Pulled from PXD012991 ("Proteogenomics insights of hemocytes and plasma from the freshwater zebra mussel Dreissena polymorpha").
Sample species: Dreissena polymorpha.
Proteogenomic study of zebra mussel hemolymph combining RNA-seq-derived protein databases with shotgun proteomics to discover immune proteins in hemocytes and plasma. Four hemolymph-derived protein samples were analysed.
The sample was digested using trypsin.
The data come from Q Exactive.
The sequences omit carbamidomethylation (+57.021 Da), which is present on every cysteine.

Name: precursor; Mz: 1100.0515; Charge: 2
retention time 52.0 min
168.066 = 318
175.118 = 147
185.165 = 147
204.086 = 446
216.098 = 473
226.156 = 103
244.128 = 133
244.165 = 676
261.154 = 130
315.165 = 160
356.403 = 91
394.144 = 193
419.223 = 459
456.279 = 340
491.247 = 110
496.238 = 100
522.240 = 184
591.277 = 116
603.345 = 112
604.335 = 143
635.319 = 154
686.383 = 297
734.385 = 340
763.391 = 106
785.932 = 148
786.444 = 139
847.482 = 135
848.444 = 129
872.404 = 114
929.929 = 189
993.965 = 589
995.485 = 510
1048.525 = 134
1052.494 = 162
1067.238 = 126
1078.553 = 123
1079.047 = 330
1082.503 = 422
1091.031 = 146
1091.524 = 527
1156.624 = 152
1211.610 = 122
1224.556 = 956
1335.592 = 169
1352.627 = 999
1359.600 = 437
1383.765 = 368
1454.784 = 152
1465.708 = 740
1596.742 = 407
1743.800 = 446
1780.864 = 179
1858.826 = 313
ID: VIKDFMIQGGDFTRGDGTGGK [0.99]
Chemical formula: C95H151N27O31S
Calculated monoisotopic mass: 2198.0790 Da
Mass error: +4.3 ppm
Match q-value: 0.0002
Source protein: Peptidyl-prolyl cis-trans isomerase (DPMN_109591, A0A9D4QN57)
Location: 86-106
Taxon: Dreissena polymorpha
Peak assignments:
- 185.165: a(2)
- 216.098: int(GTG)
- 244.128: y(3)-NH3
- 261.154: y(3)
- 394.144: int(DFM)
- 419.223: y(5)
- 456.279: b(4)
- 591.277: y(7)
- 603.345: b(5)
- 734.385: b(6)
- 847.482: b(7)
- 872.404: y(17)++
- 929.929: y(18)++
- 993.965: y(19)++
- 995.485: y(10)
- 1091.031: parent-H2O++
- 1091.524: parent-NH3++
- 1224.556: y(13)
- 1335.592: y(14)-NH3
- 1352.627: y(14)
- 1465.708: y(15)
- 1596.742: y(16)
- 1743.800: y(17)
- 1780.864: b(16)
- 1858.826: y(18)